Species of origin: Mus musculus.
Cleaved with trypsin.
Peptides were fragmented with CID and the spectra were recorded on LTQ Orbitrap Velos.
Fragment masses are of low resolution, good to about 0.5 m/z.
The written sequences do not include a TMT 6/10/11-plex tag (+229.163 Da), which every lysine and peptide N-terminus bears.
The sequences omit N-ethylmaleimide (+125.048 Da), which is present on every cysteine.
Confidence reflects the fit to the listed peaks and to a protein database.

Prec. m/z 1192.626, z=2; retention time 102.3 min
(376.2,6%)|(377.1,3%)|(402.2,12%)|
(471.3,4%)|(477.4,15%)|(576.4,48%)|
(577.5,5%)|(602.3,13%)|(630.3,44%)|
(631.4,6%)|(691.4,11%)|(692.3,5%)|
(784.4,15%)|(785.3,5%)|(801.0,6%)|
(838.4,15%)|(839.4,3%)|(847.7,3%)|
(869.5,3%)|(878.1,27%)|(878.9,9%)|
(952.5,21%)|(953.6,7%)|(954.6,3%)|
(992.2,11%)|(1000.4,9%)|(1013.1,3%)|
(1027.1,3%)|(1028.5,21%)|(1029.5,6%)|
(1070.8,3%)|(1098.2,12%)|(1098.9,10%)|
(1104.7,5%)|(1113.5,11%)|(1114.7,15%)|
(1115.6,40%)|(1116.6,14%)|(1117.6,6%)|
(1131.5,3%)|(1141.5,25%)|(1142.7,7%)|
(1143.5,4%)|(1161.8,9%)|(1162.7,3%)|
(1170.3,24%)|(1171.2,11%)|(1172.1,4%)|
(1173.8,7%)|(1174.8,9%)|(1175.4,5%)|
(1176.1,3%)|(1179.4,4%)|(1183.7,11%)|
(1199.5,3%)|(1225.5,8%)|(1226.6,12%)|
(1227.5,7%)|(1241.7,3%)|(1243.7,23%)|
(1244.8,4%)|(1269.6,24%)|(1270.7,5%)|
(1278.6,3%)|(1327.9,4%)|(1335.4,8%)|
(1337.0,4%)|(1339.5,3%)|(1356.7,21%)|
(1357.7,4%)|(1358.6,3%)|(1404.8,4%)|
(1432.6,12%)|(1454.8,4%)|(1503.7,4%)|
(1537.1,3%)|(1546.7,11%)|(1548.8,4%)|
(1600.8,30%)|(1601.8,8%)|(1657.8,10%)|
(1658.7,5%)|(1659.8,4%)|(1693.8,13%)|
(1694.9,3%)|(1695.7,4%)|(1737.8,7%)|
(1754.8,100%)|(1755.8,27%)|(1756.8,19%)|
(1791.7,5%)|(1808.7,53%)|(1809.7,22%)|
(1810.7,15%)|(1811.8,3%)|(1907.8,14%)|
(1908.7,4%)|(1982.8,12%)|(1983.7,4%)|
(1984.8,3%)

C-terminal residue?
Lysine, K.

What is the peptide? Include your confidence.
* TACPGPFLQYNFDVTK (0.99)

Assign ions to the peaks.
y1 +K: 376.2
y2 +T: 477.4
y3 +V: 576.4
y4 +D: 691.4
y5 +F: 838.4
y6 +N: 952.5
y7 +Y: 1115.6
y8 +Q: 1243.7
y9 +L: 1356.7
y10 +F: 1503.7
y11 +P: 1600.8
y11++: 801.0
y12 +G: 1657.8
y13 +P: 1754.8
y13++: 878.1
y14++ +C: 992.2
b2 +TA: 402.2
b3 +C: 630.3
b5 +PG: 784.4
b7 +PF: 1028.5
b8 +L: 1141.5
b9 +Q: 1269.6
b10 +Y: 1432.6
b11 +N: 1546.7
b12 +F: 1693.8
b13 +D: 1808.7
b14 +V: 1907.8
y8-H2O: 1225.5
y8-NH3: 1226.6
y13-NH3: 1737.8
a3: 602.3
a7: 1000.4
a9: 1241.7
p-H2O++: 1183.7
y3 iso1: 577.5
b3 iso1: 631.4
y4 iso1: 692.3
b5 iso1: 785.3
y5 iso1: 839.4
y6 iso1: 953.6
b7 iso1: 1029.5
y7 iso1: 1116.6
b8 iso1: 1142.7
y8-NH3 iso1: 1227.5
y8 iso1: 1244.8
b9 iso1: 1270.7
y9 iso1: 1357.7
y11 iso1: 1601.8
y12 iso1: 1658.7
b12 iso1: 1694.9
y13 iso1: 1755.8
b13 iso1: 1809.7
b14 iso1: 1908.7

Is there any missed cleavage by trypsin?
None.

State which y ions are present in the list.
y1, y2, y3, y4, y5, y6, y7, y8, y9, y10, y11, y12, y13 and y14.